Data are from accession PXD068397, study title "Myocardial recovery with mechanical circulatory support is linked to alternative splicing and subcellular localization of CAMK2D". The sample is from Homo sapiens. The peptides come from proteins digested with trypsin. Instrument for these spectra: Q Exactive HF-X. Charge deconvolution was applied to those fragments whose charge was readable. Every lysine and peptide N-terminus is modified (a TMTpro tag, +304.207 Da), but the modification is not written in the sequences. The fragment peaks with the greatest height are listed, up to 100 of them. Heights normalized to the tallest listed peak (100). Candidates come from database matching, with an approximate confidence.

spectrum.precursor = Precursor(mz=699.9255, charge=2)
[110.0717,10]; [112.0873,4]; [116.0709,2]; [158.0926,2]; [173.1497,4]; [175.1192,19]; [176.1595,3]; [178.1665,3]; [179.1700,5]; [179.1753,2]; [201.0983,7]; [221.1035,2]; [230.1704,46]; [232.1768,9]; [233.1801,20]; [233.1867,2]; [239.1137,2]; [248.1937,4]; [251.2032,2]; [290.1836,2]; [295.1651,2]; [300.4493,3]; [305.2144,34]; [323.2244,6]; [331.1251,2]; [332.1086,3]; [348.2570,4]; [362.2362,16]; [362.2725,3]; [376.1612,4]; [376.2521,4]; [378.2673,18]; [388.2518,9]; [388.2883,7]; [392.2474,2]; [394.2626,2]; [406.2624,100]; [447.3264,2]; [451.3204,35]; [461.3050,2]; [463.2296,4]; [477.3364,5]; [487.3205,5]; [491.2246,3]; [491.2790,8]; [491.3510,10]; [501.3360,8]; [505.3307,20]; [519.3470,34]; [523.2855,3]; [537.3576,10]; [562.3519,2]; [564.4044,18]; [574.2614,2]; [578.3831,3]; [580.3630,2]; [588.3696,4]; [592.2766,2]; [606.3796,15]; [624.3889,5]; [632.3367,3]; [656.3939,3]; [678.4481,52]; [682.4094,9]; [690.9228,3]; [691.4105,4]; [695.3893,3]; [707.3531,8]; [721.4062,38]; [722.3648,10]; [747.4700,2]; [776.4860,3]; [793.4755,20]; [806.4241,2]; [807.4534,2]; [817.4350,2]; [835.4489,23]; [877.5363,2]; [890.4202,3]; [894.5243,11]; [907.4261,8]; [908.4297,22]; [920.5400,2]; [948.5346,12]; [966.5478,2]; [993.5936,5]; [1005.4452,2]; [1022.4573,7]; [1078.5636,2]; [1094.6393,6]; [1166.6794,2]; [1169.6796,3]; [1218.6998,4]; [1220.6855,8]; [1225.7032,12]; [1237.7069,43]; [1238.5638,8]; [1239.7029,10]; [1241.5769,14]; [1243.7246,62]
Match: TVTN[Deamidated]NLK - 99%
PTMs: deamidation on N4
Mass error: -0.8 ppm
Intensity explained: 43%
Measured neutral mass: 1397.836 Da
Fragment assignments: 451.3204 = y1, 564.4044 = y2, 678.4481 = y3, 793.4755 = y4, 894.5243 = y5, 993.5936 = y6, 406.2624 = b1, 505.3307 = b2, 606.3796 = b3, 721.4062 = b4, 835.4489 = b5, 948.5346 = b6, 487.3205 = b2-H2O, 588.3696 = b3-H2O, 817.4350 = b5-H2O, 378.2673 = a1, 477.3364 = a2, 578.3831 = a3, 807.4534 = a5, 920.5400 = a6, 690.9228 = prec-H2O^2, 691.4105 = prec-NH3^2, 331.1251 = internal-TN[Deamidated]N, 305.2144 = intact tag